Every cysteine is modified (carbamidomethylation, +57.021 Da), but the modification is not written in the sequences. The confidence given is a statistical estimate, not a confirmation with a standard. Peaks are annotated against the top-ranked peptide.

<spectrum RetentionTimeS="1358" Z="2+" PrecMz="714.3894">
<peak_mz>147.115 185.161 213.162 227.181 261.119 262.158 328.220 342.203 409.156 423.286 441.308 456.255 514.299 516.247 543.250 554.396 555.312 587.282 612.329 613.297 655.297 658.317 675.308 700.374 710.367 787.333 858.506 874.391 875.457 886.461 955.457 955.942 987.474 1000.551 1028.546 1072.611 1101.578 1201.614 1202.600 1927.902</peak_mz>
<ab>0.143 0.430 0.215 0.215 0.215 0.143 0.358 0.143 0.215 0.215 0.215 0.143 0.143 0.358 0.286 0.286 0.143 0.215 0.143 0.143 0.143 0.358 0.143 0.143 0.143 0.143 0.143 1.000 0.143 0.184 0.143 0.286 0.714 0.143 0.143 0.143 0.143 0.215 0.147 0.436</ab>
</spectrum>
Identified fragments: y4 (516.247); y5 (587.282); y6 (658.317); y8 (874.391); y9 (987.474); y11 (1201.614); b3 (328.220); b4 (441.308); b5 (554.396)
Likeliest peptide: IITLISEAAPEDR
Certainty: 99%
Could also be: nothing close
Modified residues: none
Elemental formula: C62H106N16O22
Precursor mass error: -1.8 ppm
Explained intensity: 39%
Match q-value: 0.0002
Precursor neutral mass: 1426.764 Da

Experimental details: Sample conditions: organism: Schwanniomyces etchellsii; strain: CECT 11406; material: yeast cells. Digest: trypsin. Mass spectrometer used: TripleTOF 6600+.